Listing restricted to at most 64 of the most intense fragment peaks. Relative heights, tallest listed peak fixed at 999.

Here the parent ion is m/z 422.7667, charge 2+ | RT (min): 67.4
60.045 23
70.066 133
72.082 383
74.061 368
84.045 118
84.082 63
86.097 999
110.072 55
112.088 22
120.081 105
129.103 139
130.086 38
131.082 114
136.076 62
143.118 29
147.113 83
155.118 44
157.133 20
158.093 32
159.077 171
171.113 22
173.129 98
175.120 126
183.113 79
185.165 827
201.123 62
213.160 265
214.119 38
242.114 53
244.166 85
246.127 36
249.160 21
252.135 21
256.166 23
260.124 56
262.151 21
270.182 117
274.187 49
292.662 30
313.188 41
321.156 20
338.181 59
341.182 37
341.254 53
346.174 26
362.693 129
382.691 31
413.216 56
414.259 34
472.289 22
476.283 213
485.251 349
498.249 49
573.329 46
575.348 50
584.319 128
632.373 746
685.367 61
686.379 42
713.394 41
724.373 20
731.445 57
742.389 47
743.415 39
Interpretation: LVGVITSR (prob. 0.98)
Modifications: none | Formula: C37H69N11O11 | Precursor error: +1.2 ppm | From protein: Inosine-5'-monophosphate dehydrogenase 2 (IMD2, P38697) | Species: Saccharomyces cerevisiae | Observed mass: 843.519 Da
Ion assignments:
60.045 23 Imm-S
70.066 133 none
72.082 383 Imm-V
74.061 368 Imm-T
84.045 118 none
84.082 63 none
86.097 999 Imm-L/I
110.072 55 none
112.088 22 Imm-R-17
120.081 105 none
129.103 139 none
130.086 38 none
131.082 114 none
136.076 62 none
143.118 29 none
147.113 83 none
155.118 44 none
157.133 20 none
158.093 32 y1-17
159.077 171 none
171.113 22 none
173.129 98 none
175.120 126 y1
183.113 79 none
185.165 827 a2
201.123 62 none
213.160 265 b2
214.119 38 none
242.114 53 none
244.166 85 none
246.127 36 none
249.160 21 none
252.135 21 none
256.166 23 internal VGV
260.124 56 none
262.151 21 y2
270.182 117 b3
274.187 49 none
292.662 30 none
313.188 41 none
321.156 20 none
338.181 59 none
341.182 37 none
341.254 53 none
346.174 26 y3-17
362.693 129 none
382.691 31 none
413.216 56 none
414.259 34 none
472.289 22 none
476.283 213 y4
485.251 349 none
498.249 49 none
573.329 46 none
575.348 50 y5
584.319 128 none
632.373 746 y6
685.367 61 none
686.379 42 none
713.394 41 none
724.373 20 none
731.445 57 y7
742.389 47 none
743.415 39 none
Probable co-eluting peptide: TGTVFYR (2+), giving b2 159.077, b3 260.124, y2 338.181, y3 485.251, y4 584.319, y5 685.367, y6 742.389

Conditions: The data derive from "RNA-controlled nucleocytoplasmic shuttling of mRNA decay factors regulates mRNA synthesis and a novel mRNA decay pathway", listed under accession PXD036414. The biological source of the sample is Saccharomyces cerevisiae. Sample conditions: treatment: anti-FLAG pull-down (bait Xrn1-FLAG); extract: SDS-PAGE in-gel tryptic digest. Proteolysis was carried out with trypsin. The instrument in this experiment was Q Exactive; ions were fragmented by HCD.